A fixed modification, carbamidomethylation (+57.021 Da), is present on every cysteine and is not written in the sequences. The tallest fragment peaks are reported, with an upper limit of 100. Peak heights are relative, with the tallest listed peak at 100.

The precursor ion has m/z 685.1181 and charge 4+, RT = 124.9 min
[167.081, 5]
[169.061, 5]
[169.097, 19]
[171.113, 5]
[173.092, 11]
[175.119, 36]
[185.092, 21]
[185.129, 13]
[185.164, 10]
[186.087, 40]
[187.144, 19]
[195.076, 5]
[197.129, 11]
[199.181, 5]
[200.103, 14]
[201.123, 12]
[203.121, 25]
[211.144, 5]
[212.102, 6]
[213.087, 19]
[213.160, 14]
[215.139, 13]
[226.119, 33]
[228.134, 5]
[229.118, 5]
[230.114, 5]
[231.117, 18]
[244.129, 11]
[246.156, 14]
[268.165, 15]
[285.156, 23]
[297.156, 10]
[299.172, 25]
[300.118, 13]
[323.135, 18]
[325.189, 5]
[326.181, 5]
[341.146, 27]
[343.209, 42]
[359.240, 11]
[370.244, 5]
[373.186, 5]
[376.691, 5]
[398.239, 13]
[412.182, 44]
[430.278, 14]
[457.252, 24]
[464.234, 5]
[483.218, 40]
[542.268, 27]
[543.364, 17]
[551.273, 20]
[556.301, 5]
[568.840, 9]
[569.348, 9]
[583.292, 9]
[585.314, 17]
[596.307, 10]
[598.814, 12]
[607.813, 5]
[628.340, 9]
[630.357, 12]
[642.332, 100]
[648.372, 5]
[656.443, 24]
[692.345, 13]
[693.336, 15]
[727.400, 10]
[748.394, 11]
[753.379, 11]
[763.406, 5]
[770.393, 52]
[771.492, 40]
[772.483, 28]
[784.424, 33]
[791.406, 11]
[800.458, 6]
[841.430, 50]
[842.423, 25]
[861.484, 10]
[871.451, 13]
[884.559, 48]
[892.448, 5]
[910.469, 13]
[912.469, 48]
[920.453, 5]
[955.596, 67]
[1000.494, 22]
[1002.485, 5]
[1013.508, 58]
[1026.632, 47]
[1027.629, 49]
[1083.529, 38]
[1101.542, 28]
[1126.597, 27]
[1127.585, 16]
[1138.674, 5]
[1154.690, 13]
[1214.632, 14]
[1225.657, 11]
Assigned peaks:
m/z 175.12: y1
m/z 226.12: TAA-H2O internal
m/z 244.13: TAA internal
m/z 246.16: y2
m/z 285.16: GQV internal
m/z 299.17: LGQ internal
m/z 326.18: y3-NH3
m/z 343.21: y3
m/z 398.24: LGQV internal
m/z 457.25: y4
m/z 542.27: b11-H2O²⁺
m/z 551.27: b11²⁺
m/z 556.30: b6
m/z 585.31: y5
m/z 598.81: b12-H2O²⁺
m/z 607.81: b12²⁺
m/z 642.33: y6
m/z 748.39: b15-NH3²⁺
m/z 770.39: y7
m/z 784.42: b8
m/z 841.43: y8
m/z 871.45: b9
m/z 912.47: y9
m/z 1000.49: b10
m/z 1013.51: y10
m/z 1083.53: b11-H2O
m/z 1101.54: b11
m/z 1126.60: y11
m/z 1214.63: b12
m/z 1225.66: y12
Peptide: AGIDKAEVSETILGQVLTAAQGQNPAR
Confidence: very strong
Alternatives: none close
Mods: none; Formula: C116H197N35O41; Precursor error: +1.0 ppm; Matched intensity: 43%; Cleavages seen: 18 of 26; Precursor neutral mass: 2736.443 Da; Residues the ladder does not order: A1-A6, E7-V8, L13-Q15

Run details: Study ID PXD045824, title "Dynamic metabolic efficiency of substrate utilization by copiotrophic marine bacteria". Species in the dataset: Alteromonas macleodii and Ruegeria pomeroyi DSS-3. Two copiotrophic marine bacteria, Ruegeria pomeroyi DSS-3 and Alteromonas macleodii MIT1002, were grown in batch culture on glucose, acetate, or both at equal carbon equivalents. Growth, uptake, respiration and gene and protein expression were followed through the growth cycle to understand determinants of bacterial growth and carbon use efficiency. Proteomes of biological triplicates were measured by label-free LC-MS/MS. The sample: strain: DSS-3; material: cells; medium: acetate. Cleavage enzyme: trypsin. Acquisition was done on Orbitrap Fusion.